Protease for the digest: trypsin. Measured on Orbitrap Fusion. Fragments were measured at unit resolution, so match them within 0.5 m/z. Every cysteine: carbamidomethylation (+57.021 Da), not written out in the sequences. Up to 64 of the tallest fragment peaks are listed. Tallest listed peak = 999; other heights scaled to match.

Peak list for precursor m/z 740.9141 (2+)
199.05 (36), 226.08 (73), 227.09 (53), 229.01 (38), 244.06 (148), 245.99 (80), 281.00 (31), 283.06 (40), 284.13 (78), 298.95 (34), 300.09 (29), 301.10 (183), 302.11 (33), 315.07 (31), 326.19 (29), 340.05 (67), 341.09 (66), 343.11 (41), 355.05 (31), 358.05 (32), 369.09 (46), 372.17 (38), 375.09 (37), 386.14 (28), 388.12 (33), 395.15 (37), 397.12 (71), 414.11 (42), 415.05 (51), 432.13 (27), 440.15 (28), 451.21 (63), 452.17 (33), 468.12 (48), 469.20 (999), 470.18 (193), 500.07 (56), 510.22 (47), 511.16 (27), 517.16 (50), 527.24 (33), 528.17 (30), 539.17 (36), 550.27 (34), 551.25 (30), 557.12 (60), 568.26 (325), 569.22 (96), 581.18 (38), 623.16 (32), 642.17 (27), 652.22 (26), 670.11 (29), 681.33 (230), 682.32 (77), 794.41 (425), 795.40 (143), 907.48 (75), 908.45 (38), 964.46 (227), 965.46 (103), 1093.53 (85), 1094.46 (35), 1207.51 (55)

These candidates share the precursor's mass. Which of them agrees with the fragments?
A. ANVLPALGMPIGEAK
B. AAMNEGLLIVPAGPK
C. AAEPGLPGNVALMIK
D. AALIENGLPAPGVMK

Result: B, AAMNEGLLIVPAGPK.

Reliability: 0.99
Labelled peaks:
226.08 → y(2)-18
244.06 → y(2)
245.99 → a(3)
283.06 → y(3)-18
284.13 → y(3)-17
301.10 → y(3)
355.05 → y(4)-17
372.17 → y(4)
388.12 → b(4)
451.21 → y(5)-18
469.20 → y(5)
470.18 → y(5) isotope
500.07 → b(5)-17
517.16 → b(5)
550.27 → y(6)-18
557.12 → b(6)-17
568.26 → y(6)
569.22 → y(6) isotope
681.33 → y(7)
682.32 → y(7) isotope
794.41 → y(8)
795.40 → y(8) isotope
907.48 → y(9)
908.45 → y(9) isotope
964.46 → y(10)
965.46 → y(10) isotope
1093.53 → y(11)
1094.46 → y(11) isotope
1207.51 → y(12)